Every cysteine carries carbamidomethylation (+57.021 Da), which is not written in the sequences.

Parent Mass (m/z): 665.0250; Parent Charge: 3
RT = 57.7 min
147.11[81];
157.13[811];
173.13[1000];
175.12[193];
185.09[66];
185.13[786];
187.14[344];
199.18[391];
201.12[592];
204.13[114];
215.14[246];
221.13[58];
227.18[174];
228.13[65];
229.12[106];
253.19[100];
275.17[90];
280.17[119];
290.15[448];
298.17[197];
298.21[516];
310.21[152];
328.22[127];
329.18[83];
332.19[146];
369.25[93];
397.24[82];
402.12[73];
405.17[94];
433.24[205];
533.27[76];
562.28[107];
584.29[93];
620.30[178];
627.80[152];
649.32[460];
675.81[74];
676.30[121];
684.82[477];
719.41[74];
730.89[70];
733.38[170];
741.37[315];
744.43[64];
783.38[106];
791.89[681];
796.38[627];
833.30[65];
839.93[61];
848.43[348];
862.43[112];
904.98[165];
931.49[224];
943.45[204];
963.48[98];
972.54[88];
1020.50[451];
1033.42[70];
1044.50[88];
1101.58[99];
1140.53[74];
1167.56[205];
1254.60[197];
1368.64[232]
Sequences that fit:
1. AIIITINSFGTELSKDDR (high)
Monoisotopic mass: 1992.0528 Da | Error: +0.2 ppm | Share of listed intensity explained: 72% | Protein match: Uncharacterized protein (PSYICH_LOCUS2717, A0A9P0CF01) | Position in protein: 83-100 | Protein's organism: Psylliodes chrysocephalus | Measured neutral mass: 1992.053 Da
Interpreted peaks: 157.13 (a2), 173.13 (int LS-CO), 175.12 (y1), 185.13 (b2), 187.14 (int IT-CO), 199.18 (int II-CO), 201.12 (int LS), 215.14 (int IT), 227.18 (int II), 228.13 (int IN), 290.15 (y2), 298.21 (b3), 310.21 (int IIT-H2O), 328.22 (int IIT), 329.18 (int TIN), 405.17 (y3), 533.27 (y4), 584.29 (y10^2), 620.30 (y5), 627.80 (y11^2), 675.81 (y12-H2O^2), 684.82 (y12^2), 733.38 (y6), 741.37 (y13^2), 783.38 (y14-NH3^2), 791.89 (y14^2), 848.43 (y15^2), 862.43 (y7), 904.98 (y16^2), 963.48 (y8), 1020.50 (y9), 1167.56 (y10), 1254.60 (y11), 1368.64 (y12)

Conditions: In terms of species, the sample is from Psylliodes chrysocephalus. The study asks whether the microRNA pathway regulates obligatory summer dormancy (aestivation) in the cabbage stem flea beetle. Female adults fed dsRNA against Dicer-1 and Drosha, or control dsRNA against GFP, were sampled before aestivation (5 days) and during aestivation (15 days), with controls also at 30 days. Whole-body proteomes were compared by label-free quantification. Sample details: material: whole body, adult females (pool of 4). The peptides result from digestion with trypsin. Acquisition: HCD on Q Exactive.